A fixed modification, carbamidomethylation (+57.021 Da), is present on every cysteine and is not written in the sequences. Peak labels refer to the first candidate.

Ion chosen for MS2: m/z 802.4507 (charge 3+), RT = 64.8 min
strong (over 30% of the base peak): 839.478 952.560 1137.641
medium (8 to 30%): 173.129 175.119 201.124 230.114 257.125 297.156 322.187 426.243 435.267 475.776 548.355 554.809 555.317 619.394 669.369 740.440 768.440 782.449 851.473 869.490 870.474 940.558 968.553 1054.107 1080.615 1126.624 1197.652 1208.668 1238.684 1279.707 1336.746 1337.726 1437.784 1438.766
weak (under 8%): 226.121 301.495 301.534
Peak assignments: y(1) at 175.119, y(2) at 322.187, y(3) at 435.267, y(4) at 548.355, y(5) at 619.394, y(6) at 782.449, y(7) at 839.478, y(8) at 952.560, y(9) at 1080.615, y(10) at 1137.641, y(11) at 1208.668, y(12) at 1279.707, y(13) at 1336.746, y(14) at 1437.784, b(5) at 555.317, b(6) at 669.369, b(7) at 768.440, b(8) at 869.490, b(9) at 968.553, b(11) at 1126.624, b(12) at 1197.652, b(8)-H2O at 851.473, b(8)-H2O²⁺ at 426.243, b(9)-H2O²⁺ at 475.776, b(11)-H2O²⁺ at 554.809, a(7) at 740.440, a(9) at 940.558, int(VT-CO) at 173.129, int(VT) at 201.124, int(TGA) at 230.114, int(AGQ) at 257.125
Peptide candidates:
- TRTPVNVTVTGAAGQIGYALLFR 0.99
Mods: none
Molecular formula: C108H177N31O31
Monoisotopic mass: 2404.3227 Da
Precursor error: +3.2 ppm
Bond coverage: 18 of 22
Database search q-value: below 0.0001
Protein's organism: Streptomyces peucetius
Observed mass: 2404.330 Da

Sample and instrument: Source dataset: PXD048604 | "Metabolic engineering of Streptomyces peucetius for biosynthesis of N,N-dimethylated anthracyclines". The sample originates from Streptomyces peucetius subsp. caesius. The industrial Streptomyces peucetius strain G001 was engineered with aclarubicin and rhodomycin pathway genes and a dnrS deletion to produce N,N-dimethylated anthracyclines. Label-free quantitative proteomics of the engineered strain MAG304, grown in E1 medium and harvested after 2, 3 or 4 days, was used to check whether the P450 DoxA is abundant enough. The proteins had been digested by trypsin. Acquired on Q Exactive HF with HCD.